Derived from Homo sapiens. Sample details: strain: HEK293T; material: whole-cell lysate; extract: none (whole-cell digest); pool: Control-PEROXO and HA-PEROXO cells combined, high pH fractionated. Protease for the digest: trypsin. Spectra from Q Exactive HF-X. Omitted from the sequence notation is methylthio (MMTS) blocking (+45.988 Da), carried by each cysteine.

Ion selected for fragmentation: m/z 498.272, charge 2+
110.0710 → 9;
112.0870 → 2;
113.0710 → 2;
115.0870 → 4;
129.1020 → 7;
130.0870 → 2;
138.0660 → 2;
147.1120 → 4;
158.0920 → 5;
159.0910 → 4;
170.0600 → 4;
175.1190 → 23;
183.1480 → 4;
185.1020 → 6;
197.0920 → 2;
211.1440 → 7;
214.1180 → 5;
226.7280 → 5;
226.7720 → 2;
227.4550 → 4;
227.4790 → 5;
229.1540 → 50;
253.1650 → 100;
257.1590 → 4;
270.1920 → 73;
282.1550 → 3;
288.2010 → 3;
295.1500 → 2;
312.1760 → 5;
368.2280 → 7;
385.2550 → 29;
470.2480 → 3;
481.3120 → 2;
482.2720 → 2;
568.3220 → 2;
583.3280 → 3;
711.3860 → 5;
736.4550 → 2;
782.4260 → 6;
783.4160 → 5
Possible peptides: {"VNAGALSAHR": "99%"}
Modifications: none
Monoisotopic mass: 994.5308 Da
Backbone bonds with an ion: 6 of 9
From protein: Actin-related protein 6 (ACTR6, Q9GZN1)
Location: 125-134
Species: Homo sapiens
Order not fixed by the main ion series: V1-N2, G4-A5, S7-A8
Ion assignments: y1 175.1190; imm H 110.0710; y8 782.4260; y1-NH3 158.0920; b2 214.1180; y7 711.3860; y2 312.1760; a3 257.1590; y4 470.2480; y5 583.3280; imm R-NH3 112.0870; y2-NH3 295.1500; b2-NH3 197.0920